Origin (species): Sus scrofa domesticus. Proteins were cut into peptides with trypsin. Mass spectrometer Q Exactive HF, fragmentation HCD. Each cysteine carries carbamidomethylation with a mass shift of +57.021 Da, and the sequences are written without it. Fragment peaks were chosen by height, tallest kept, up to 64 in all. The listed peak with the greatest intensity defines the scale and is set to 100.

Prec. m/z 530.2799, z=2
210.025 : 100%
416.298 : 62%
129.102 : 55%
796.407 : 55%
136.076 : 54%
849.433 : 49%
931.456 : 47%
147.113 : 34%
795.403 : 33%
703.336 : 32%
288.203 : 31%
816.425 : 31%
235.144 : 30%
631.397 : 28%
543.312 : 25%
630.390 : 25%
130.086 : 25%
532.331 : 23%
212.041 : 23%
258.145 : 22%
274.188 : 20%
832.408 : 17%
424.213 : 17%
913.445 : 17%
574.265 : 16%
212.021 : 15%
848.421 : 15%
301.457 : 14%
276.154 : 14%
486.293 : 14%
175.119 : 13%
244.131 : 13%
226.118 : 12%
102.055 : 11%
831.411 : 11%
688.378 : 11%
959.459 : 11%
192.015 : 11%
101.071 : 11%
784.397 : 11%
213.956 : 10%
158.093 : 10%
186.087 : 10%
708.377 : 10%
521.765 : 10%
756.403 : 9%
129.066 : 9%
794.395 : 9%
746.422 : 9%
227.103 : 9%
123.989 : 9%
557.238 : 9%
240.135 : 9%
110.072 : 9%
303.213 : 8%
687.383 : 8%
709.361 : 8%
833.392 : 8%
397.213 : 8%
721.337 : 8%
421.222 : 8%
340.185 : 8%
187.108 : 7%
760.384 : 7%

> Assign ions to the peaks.
- 102.055: imm E
- 129.102: y1-H2O
- 130.086: y1-NH3
- 147.113: y1
- 226.118: b2-H2O
- 227.103: b2-NH3
- 244.131: b2
- 258.145: y2-H2O
- 276.154: y2
- 340.185: b3-NH3
- 486.293: y4
- 521.765: precursor-NH3^2
- 543.312: y5
- 557.238: b5-NH3
- 574.265: b5
- 703.336: y6
- 756.403: a7
- 784.397: b7
- 816.425: y7
- 913.445: b8
- 931.456: y8

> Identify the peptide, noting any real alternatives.
KDLCGPLEK
Conf.: secure, 99%

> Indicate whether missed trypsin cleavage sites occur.
Yes: after K1 (1 in all).

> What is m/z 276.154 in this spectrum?
The ion y2 accounts for m/z 276.154: the last 2 residues (EK), charge 1+.

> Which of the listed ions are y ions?
y1, y2, y4, y5, y6, y7 and y8.

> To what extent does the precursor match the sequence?
The calculated m/z is 530.2788, so the error is +2.1 ppm.